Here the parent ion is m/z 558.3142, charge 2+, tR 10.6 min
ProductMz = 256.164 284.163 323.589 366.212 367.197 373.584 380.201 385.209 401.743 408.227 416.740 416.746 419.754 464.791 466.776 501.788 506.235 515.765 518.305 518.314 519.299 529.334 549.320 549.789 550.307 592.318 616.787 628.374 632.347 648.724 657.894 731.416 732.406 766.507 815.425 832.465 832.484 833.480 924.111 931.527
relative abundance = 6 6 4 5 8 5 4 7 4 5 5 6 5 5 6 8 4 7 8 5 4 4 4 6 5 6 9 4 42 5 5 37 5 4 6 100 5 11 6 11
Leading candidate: [Acetyl]-AAVTVNSAKRG
Certainty: very high
Calculated monoisotopic mass: 1114.6095 Da
Precursor mass error: +3.9 ppm
Intensity explained: 63%
Cleavages seen: 6 of 10
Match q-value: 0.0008
Neutral mass: 1114.614 Da
Residues whose order the peaks leave open: S7-G11
Ions assigned: a3 at 256.164 | b3 at 284.163 | y7++ at 366.212 | b4-H2O at 367.197 | b4 at 385.209 | y8-NH3++ at 408.227 | y8++ at 416.740 | y10++ at 501.788 | y5 at 518.305 | y6 at 632.347 | y7 at 731.416 | y8 at 832.465 | y9 at 931.527

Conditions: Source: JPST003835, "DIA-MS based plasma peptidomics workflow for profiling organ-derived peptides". Sample origin: Mus musculus. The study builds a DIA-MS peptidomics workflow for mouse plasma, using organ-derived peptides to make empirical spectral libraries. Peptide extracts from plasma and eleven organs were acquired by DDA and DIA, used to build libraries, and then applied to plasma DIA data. The sample: material: liver; extract: endogenous peptide extract. No enzymatic digestion preceded the measurement of these peptides. The spectra were recorded on timsTOF HT.